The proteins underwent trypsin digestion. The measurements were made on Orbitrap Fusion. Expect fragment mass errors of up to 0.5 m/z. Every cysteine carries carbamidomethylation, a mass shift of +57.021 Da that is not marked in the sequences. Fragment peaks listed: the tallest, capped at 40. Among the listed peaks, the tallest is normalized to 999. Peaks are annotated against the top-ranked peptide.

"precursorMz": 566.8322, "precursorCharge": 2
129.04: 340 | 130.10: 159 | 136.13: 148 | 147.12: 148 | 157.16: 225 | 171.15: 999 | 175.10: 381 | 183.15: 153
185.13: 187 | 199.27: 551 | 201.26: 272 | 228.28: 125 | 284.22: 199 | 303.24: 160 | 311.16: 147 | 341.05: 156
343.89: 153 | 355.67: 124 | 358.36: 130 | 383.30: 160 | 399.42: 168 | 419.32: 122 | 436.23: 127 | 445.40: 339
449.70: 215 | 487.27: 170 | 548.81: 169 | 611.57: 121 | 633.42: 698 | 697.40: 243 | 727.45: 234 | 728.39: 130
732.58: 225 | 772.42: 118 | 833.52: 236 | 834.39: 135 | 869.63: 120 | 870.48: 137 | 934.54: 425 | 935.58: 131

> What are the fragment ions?
mz,ion
147.12,y1
445.40,y4
633.42,y6
732.58,y7
833.52,y8
934.54,y9
199.27,b2
129.04,y1-H2O
383.30,b4-H2O
171.15,a2
834.39,y8+i
935.58,y9+i

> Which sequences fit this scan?
VVTTVSTLNAK
Probability: 0.99
Alternatives: none in contention

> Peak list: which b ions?
b2.

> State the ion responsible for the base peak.
Ion a2 is the peak at m/z 171.15: the first 2 residues (VV), charge 1+, minus CO.